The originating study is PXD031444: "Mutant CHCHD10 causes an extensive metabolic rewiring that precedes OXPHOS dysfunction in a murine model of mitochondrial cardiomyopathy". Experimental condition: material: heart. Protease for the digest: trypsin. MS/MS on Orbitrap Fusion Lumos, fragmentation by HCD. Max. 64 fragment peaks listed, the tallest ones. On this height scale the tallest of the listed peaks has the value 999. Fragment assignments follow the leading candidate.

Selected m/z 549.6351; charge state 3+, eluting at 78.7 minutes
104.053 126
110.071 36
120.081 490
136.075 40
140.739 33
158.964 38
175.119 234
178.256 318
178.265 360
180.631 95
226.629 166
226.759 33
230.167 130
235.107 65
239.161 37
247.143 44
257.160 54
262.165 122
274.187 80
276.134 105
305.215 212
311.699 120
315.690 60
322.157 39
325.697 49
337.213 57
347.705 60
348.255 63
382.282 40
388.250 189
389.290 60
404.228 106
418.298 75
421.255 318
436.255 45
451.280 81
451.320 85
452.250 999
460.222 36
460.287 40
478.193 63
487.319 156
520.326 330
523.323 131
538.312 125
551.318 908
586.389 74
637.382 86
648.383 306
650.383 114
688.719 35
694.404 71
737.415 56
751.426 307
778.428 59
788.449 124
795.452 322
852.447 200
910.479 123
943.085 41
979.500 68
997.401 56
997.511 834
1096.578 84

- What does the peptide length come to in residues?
  It has 11 residues.

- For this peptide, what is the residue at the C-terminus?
  R = arginine.

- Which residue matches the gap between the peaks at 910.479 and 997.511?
  The interval measures 87.032 and matches serine (S), residue mass 87.032.

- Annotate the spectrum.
  175.119 -> y1+ +R, 274.187 -> y2+ +V, 421.255 -> y3+ +F, 520.326 -> y4+ +V, 648.383 -> y5+ +Q, 795.452 -> y6+ +F, 910.479 -> y7+ +D, 997.511 -> y8+ +S, 1096.578 -> y9+ +V, 452.250 -> b1+ +(+304.21)-M(+15.99), 551.318 -> b2+ +V, 650.383 -> b3+ +V, 737.415 -> b4+ +S, 852.447 -> b5+ +D, 257.160 -> y2-NH3+, 404.228 -> y3-NH3+, 778.428 -> y6-NH3+, 979.500 -> y8-H2O+, 487.319 -> b2-CH4SO+, 586.389 -> b3-CH4SO+, 788.449 -> b5-CH4SO+, 523.323 -> a2+, 247.143 -> internal VF, 276.134 -> internal FQ, 478.193 -> internal SDFQ, 104.053 -> imm(M), 120.081 -> imm(F), 305.215 -> whole tag

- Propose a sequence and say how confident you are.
  (+304.21)-M(+15.99)VVSDFQVFVR
Match confidence: 99%
Lower-ranked matches: none